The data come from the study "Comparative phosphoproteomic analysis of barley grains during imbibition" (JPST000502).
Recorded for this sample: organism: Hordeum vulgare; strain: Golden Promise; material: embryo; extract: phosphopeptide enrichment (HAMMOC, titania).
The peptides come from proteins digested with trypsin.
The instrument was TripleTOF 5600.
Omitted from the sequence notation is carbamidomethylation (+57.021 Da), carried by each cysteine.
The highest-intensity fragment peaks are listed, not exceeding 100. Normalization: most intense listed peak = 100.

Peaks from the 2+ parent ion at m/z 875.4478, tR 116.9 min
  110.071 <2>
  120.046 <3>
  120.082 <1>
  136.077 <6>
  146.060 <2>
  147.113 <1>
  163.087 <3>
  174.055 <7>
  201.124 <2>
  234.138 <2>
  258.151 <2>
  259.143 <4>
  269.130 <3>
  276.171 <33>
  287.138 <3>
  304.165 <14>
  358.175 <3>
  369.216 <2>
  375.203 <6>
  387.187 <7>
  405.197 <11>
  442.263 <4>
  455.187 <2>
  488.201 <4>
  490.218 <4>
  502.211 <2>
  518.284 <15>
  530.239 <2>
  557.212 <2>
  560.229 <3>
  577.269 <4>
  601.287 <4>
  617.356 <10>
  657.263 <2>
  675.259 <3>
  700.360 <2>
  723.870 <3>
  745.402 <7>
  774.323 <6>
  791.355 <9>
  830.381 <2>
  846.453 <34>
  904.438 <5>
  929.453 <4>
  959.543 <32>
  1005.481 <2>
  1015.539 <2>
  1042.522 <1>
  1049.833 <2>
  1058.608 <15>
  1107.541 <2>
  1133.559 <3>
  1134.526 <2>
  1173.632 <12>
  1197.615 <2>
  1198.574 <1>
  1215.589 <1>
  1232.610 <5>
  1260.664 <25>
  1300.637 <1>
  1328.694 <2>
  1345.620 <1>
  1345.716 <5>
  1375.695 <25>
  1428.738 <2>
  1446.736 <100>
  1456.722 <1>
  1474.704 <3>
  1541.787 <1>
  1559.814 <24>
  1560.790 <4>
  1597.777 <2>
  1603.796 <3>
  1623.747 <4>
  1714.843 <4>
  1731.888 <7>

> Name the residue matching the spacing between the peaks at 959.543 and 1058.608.
gap=99.065; residue=valine (V); residue mass=99.068

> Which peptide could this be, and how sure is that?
{"M[Oxidation]KVDSDVIRLSPSMR": "90%"}

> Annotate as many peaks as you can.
[(120.046, "a1"), (358.175, "b3-NH3"), (375.203, "b3"), (560.229, "b5-NH3"), (577.269, "b5"), (675.259, "b6-NH3"), (774.323, "b7-NH3"), (791.355, "b7"), (846.453, "y7"), (904.438, "b8"), (959.543, "y8"), (1042.522, "b9-H2O"), (1058.608, "y9"), (1173.632, "b10"), (1260.664, "b11"), (1375.695, "y12")]